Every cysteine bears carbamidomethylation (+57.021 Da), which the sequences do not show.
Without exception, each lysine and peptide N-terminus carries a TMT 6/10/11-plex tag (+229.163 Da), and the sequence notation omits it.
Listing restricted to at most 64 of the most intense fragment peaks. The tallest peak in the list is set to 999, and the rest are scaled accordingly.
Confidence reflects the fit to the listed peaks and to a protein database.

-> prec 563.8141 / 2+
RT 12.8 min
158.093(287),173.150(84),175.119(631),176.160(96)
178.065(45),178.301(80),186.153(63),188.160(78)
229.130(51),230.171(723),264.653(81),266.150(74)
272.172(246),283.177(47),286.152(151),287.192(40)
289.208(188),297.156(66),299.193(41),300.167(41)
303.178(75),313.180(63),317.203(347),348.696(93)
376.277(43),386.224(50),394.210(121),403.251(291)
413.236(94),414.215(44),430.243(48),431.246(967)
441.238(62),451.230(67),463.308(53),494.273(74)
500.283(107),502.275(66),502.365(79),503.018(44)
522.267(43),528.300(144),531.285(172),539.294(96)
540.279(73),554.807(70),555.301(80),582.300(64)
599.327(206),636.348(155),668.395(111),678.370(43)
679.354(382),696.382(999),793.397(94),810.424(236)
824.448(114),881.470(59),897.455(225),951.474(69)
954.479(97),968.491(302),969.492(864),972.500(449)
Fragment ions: 175.12 y1 +R; 303.18 y3 +GA; 502.28 y5 +AQ; 599.33 y6 +P; 300.17 y6++; 348.70 y7++ +P; 810.42 y8 +N; 317.20 b1 +S; 431.25 b2 +N; 528.30 b3 +P; 824.45 b6 +PAQ; 881.47 b7 +G; 158.09 y1-NH3; 229.13 y2-NH3; 286.15 y3-NH3; 582.30 y6-NH3; 793.40 y8-NH3; 413.24 b2-H2O; 414.22 b2-NH3; 289.21 a1; 403.25 a2; 554.81 precursor-H2O++; 555.30 precursor-NH3++; 266.15 int PPA; 297.16 int PAQ; 394.21 int PPAQ; 451.23 int PPAQG; 522.27 int PPAQGA; 230.17 tag ion
Likeliest peptide: SNPPAQGAR
Confidence in the match: 98%
Modifications: only the fixed ones
Calculated mass: 1125.6094 Da
Precursor mass error: +3.8 ppm
Explained intensity: 50%
Backbone bonds with an ion: 7 of 8
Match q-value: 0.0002
From protein: Aspartate aminotransferase, cytoplasmic (Got1, P05201)
Protein positions: 297-305
Taxon: Mus musculus
Neutral mass: 1125.614 Da
Termini: one end was not made by the enzyme
Residues the ladder does not order: A5-Q6

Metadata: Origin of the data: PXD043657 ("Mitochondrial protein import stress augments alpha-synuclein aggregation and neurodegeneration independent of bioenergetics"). Sample organism: Mus musculus. Conditions of this sample: material: spinal cord, Triton X-100 insoluble fraction; extract: 0.5% Triton X-100 insoluble fraction. Digestion enzyme: trypsin. Measurements were performed with Orbitrap Fusion Lumos as the instrument.